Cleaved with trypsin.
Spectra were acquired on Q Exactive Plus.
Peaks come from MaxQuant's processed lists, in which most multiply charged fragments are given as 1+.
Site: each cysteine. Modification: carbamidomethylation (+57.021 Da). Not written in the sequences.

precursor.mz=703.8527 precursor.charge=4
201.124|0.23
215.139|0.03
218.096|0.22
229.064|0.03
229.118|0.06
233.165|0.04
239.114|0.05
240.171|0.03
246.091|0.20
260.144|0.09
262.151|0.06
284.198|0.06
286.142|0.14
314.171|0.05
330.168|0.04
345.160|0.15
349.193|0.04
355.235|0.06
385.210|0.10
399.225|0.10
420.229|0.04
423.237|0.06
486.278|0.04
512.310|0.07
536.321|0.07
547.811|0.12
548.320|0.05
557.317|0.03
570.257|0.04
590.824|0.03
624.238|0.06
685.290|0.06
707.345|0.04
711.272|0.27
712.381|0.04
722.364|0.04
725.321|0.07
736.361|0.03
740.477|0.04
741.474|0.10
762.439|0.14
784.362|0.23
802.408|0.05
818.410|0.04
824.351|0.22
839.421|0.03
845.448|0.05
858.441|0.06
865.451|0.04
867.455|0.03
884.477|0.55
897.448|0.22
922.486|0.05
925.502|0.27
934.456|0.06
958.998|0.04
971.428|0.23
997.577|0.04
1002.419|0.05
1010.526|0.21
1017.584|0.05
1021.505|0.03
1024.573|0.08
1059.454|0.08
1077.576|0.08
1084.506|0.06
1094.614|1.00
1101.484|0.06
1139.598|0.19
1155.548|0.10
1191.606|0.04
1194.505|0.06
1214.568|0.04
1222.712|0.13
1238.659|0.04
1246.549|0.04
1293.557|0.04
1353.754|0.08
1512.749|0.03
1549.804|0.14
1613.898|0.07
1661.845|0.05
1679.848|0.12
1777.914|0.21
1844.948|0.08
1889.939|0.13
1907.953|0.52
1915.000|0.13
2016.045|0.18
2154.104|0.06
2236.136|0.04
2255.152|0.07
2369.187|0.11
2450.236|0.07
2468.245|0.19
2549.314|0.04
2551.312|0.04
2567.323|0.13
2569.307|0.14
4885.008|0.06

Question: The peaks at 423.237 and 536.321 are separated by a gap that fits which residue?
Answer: Subtraction gives 113.084, which matches the residue mass of leucine or isoleucine (L/I) (113.084).

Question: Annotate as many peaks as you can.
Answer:
423.237  y3
536.321  y4
884.477  y7
1094.614  y9
547.811  y9^2
1222.712  y10
1353.754  y11
1613.898  y13
922.486  y15^2
1915.000  y16
2016.045  y17
2369.187  y20
2468.245  y21
2567.323  y22
246.091  b2
345.160  b3
385.210  y6-18^2
867.455  y7-17
2236.136  y19-18
2450.236  y21-18
2549.314  y22-18
229.064  b2-17
218.096  a2
314.171  VVD internal

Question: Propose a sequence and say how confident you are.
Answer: NMVVDTHTAN[Deamidated]DFIMKPLPNHLFTR (confidence 85%)

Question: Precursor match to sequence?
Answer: Compared with the calculated m/z (703.8532), the error amounts to -0.7 ppm.

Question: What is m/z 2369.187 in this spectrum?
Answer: The signal at m/z 2369.187 corresponds to y20, namely the last 20 residues (DTHTANDFIMKPLPNHLFTR), charge 1+.

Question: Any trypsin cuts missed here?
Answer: There are none.

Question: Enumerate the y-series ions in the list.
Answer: y3, y4, y7, y9, y10, y11, y13, y15, y16, y17, y20, y21 and y22.